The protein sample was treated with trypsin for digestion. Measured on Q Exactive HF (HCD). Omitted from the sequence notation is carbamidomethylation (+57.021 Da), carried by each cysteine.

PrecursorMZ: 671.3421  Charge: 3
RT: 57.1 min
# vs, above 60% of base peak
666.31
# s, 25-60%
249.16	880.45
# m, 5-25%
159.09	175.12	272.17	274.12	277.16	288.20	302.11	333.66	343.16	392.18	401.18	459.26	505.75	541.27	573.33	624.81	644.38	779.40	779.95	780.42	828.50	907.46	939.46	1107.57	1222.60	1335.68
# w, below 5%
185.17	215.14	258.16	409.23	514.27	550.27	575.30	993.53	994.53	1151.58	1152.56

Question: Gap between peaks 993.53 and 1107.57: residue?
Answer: Measured gap 114.04 versus residue mass 114.04: a match to asparagine (N).

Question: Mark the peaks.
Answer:
- Imm-W, 159.09
- y1, 175.12
- int. IT, 215.14
- a2, 249.16
- y2, 272.17
- int. DW-CO, 274.12
- b2, 277.16
- int. DW, 302.11
- y5²⁺, 333.66
- int. LDN, 343.16
- b3, 392.18
- int. DWV, 401.18
- y3, 409.23
- int. DWVL, 514.27
- y5, 666.31
- y6, 779.40
- y7, 880.45
- y8, 993.53
- y8 iso1, 994.53
- y9, 1107.57
- y10, 1222.60
- y11, 1335.68

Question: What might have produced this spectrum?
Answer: LYDWVLDNITIPCHPR, probability 99%